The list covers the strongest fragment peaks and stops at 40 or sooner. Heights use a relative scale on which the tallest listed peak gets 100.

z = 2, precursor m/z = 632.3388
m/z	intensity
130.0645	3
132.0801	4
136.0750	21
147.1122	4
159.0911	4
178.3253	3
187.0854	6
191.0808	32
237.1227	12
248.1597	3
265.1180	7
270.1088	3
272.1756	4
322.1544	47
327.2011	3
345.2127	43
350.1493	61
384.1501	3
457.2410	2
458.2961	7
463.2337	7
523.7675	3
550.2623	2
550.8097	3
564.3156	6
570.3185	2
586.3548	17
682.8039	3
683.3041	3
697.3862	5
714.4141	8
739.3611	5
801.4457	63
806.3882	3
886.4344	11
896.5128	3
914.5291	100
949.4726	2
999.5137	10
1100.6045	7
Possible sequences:
1. YWLSQGALPTK [firm, 99%]
PTMs: none | Precursor error: -2.3 ppm | Bond coverage: 9 of 10
Peak labels:
130.0645	3	?
132.0801	4	?
136.0750	21	Imm-Y
147.1122	4	y1
159.0911	4	Imm-W
178.3253	3	?
187.0854	6	?
191.0808	32	?
237.1227	12	?
248.1597	3	y2
265.1180	7	?
270.1088	3	?
272.1756	4	?
322.1544	47	a2
327.2011	3	y3-H2O
345.2127	43	y3
350.1493	61	b2
384.1501	3	?
457.2410	2	?
458.2961	7	y4
463.2337	7	b3
523.7675	3	?
550.2623	2	b4
550.8097	3	y10^2+
564.3156	6	?
570.3185	2	?
586.3548	17	y6
682.8039	3	?
683.3041	3	?
697.3862	5	y7-NH3
714.4141	8	y7
739.3611	5	?
801.4457	63	y8
806.3882	3	b7
886.4344	11	?
896.5128	3	y9-H2O
914.5291	100	y9
949.4726	2	?
999.5137	10	?
1100.6045	7	y10

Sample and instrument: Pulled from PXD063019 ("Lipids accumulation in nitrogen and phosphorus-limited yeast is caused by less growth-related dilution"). Species in the dataset: Yarrowia lipolytica and Rhodotorula toruloides. Recorded for this sample: strain: IFO0880; material: cells; method: label-free data-dependent acquisition, Orbitrap Fusion Lumos. Protein cleavage by trypsin. Spectra were acquired by HCD fragmentation.